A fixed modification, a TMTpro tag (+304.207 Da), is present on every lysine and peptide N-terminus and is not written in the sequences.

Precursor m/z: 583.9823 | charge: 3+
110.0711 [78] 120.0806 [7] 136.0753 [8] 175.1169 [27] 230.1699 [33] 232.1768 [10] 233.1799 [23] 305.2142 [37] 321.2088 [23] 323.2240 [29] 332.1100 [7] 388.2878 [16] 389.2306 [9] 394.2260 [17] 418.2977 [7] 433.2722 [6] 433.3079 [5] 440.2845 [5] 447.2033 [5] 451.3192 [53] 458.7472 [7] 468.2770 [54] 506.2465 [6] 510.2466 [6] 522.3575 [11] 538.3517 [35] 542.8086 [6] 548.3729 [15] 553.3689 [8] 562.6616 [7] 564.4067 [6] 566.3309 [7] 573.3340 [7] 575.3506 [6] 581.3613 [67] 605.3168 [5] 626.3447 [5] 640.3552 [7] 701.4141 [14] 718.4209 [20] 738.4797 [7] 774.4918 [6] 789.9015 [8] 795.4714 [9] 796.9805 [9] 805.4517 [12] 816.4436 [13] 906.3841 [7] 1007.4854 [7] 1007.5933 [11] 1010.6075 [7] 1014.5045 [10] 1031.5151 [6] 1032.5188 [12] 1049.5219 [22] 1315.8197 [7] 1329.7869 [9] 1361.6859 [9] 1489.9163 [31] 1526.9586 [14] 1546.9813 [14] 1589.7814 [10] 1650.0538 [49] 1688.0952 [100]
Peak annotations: 451.3192 = y1, 538.3517 = y2, 701.4141 = y3, 816.4436 = y4, 1032.5188 = y6, 468.2770 = b1, 581.3613 = b2, 718.4209 = b3, 805.4517 = b4, 1049.5219 = b6, 433.3079 = y1-H2O, 1014.5045 = y6-H2O, 394.2260 = b4-H2O(2+), 458.7472 = b5-H2O(2+), 1031.5151 = b6-H2O, 440.2845 = a1, 553.3689 = a2, 332.1100 = int SED, 110.0711 = H immonium, 136.0753 = Y immonium, 305.2142 = tag ion
Sequence: YIHSEDYSK [confident]
Mods: only the fixed ones | Elemental formula: C67[13C]14H122N14[15N]4O24 | Monoisotopic mass: 1748.9230 Da | Matched intensity: 45% | Bonds covered: 8 of 8 | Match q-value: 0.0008 | Protein match: CD82 antigen (Cd82, P40237) | Position in protein: 254-262 | Organism: Mus musculus | Precursor neutral mass: 1748.925 Da | Stretches of unproven order: none

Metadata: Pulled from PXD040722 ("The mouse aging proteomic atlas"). Sample from Mus musculus. Sample conditions: strain: C57BL/6J; genotype: wild type; mixed in run: ages 6, 15, 24 and 30 months. Digestion protease: trypsin. Instrument used: Orbitrap Fusion Lumos.